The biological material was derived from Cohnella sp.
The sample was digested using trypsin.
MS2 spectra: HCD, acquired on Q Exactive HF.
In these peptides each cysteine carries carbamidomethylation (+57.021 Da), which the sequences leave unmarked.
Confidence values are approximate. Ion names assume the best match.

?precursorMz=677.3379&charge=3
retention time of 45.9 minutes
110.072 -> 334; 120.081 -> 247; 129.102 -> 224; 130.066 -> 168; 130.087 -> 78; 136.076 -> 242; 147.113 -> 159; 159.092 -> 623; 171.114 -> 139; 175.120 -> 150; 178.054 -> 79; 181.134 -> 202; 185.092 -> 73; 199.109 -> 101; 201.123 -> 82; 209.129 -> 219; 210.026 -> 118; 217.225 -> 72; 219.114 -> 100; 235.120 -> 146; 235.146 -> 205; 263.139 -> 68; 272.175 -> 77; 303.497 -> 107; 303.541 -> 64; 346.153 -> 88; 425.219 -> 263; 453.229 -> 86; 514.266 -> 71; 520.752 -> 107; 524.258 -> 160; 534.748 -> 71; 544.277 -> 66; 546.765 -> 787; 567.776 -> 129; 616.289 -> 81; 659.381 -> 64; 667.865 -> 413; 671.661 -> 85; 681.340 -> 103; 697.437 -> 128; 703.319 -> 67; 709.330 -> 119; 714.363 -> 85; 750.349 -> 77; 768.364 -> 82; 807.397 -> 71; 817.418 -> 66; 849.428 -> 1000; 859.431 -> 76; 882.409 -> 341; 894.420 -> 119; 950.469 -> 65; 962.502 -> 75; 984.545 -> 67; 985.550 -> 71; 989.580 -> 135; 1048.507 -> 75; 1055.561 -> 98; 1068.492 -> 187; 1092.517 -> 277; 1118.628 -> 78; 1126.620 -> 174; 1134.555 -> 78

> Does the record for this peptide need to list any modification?
None.

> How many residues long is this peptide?
A total of 18 residues.

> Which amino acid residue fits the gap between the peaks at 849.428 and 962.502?
Measured gap 113.074 versus residue mass 113.084: a match to leucine or isoleucine (L/I).

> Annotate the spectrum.
110.072 = immonium H; 120.081 = immonium F; 129.102 = y1-H2O; 130.087 = y1-NH3; 136.076 = immonium Y; 147.113 = y1; 159.092 = immonium W; 199.109 = y3(2+); 201.123 = b2; 425.219 = y7(2+); 453.229 = int. PAHF; 534.748 = b10(2+); 544.277 = y4; 616.289 = int. PAHFY; 671.661 = precursor-NH3(3+); 681.340 = y5; 703.319 = int. PAHFYS; 750.349 = b8-H2O; 768.364 = b8; 849.428 = y7; 882.409 = b9; 962.502 = y8; 1068.492 = b10

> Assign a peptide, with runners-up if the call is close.
LSHNGSTANWLPAHFYSK (0.99)

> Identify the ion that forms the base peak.
The annotation at m/z 849.428 is y7, which stands for the last 7 residues (PAHFYSK), charge 1+.

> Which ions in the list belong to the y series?
y1, y3, y4, y5, y7 and y8.

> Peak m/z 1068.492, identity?
Peak at m/z 1068.492, assigned b10: the first 10 residues (LSHNGSTANW), charge 1+.

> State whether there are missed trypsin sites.
Count: 0.